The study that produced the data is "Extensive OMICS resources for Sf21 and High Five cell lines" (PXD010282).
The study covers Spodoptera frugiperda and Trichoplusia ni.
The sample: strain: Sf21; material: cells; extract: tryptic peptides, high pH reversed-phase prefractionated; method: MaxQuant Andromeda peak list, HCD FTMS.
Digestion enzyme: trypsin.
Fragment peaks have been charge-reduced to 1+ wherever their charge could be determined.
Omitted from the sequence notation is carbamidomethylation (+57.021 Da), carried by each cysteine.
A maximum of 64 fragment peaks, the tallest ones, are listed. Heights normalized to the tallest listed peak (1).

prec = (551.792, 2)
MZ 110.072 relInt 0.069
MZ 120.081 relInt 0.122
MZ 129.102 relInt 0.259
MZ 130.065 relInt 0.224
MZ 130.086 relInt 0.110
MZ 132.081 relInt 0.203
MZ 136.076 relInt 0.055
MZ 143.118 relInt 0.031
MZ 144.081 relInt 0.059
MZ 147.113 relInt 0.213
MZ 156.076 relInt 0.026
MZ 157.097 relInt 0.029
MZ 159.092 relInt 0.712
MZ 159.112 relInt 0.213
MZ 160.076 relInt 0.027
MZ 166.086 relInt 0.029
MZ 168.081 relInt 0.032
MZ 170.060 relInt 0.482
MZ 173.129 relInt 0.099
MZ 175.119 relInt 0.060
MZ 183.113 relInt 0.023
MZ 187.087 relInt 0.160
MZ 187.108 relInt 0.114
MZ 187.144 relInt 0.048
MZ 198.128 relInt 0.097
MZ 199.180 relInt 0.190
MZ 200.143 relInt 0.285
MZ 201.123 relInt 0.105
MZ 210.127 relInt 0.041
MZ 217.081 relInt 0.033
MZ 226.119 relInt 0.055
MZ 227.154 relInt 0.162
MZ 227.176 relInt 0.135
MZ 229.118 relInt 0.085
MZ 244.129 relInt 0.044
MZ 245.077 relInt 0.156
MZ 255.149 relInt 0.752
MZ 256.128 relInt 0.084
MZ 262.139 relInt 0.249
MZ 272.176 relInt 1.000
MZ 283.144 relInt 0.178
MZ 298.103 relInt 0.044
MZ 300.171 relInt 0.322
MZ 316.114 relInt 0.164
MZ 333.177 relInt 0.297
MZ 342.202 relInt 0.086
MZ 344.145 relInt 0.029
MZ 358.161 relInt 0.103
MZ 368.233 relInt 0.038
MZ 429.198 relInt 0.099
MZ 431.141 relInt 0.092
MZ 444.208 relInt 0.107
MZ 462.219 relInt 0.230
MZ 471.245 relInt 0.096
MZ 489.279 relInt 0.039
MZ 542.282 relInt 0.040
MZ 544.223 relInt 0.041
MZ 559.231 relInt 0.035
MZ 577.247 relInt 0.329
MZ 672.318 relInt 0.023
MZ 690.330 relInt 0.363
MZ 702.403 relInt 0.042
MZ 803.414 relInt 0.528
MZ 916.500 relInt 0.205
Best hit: WLIIDEADK
How sure: high
Molecular formula: C51H79N11O16
Matched intensity: 62%
Backbone bonds with an ion: 8 of 8
Neutral mass: 1101.569 Da
Stretches of unproven order: none
Peak annotations: {"y1": 147.113, "y2": 262.139, "y3": 333.177, "y4": 462.219, "y5": 577.247, "y6": 690.330, "y7": 803.414, "y8": 916.500, "b2": 300.171, "y1-18": 129.102, "y1-17": 130.086, "y2-18": 244.129, "y4-18": 444.208, "y5-18": 559.231, "y6-18": 672.318, "a2": 272.176, "internal LI-28": 199.180, "internal ID-28": 201.123, "internal DE-28": 217.081, "internal LI": 227.176, "internal ID": 229.118, "internal DE": 245.077, "internal DEA-18": 298.103, "internal DEA": 316.114, "internal IID": 342.202, "internal IDE": 358.161, "internal IDEA": 429.198, "internal DEAD": 431.141, "internal IIDE": 471.245, "immonium W": 159.092}